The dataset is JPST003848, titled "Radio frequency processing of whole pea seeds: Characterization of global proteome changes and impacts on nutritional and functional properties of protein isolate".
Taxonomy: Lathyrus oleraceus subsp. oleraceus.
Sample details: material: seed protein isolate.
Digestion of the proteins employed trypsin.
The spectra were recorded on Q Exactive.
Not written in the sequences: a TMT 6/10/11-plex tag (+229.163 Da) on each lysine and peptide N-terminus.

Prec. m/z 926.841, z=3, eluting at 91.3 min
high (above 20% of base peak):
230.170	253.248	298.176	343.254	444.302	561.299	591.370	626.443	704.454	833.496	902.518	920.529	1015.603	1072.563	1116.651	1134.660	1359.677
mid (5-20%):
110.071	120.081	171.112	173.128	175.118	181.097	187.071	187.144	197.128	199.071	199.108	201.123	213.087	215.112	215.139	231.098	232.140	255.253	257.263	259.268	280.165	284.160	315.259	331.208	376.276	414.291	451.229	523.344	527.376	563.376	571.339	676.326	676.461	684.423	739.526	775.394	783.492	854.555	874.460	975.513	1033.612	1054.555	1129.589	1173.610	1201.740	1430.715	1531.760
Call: ITFIESLTLTAGETPTVVDTEVGR, probability 99%
Modified residues: only the fixed ones
Monoisotopic mass: 2777.4901 Da
Source protein: Omega-amidase (KIW84_051227, A0A9D5ADB7)
Position in protein: 202-225
Taxon: Pisum sativum
Observed mass: 2777.501 Da
Labelled peaks: 120.081 is F immonium, 171.112 is int(TP-28), 173.128 is int(SL-28), 175.118 is y1, 181.097 is int(TP-18), 187.071 is int(GE), 187.144 is int(LT-28), 197.128 is int(LT-18), 199.108 is int(TP), 201.123 is int(SL), 213.087 is int(ET-18), 215.112 is y2-17, 215.139 is int(LT), 230.170 is tag ion, 231.098 is int(ET), 232.140 is y2, 280.165 is int(PTV-18), 298.176 is int(PTV), 315.259 is a1, 331.208 is y3, 343.254 is b1, 444.302 is b2, 561.299 is y5, 563.376 is a3, 591.370 is b3, 676.326 is y6, 676.461 is a4, 704.454 is b4, 775.394 is y7, 833.496 is b5, 874.460 is y8, 902.518 is b6-18, 920.529 is b6, 975.513 is y9, 1015.603 is b7-18, 1033.612 is b7, 1054.555 is y10-18, 1072.563 is y10, 1116.651 is b8-18, 1134.660 is b8, 1173.610 is y11, 1359.677 is y13, 1430.715 is y14, 1531.760 is y15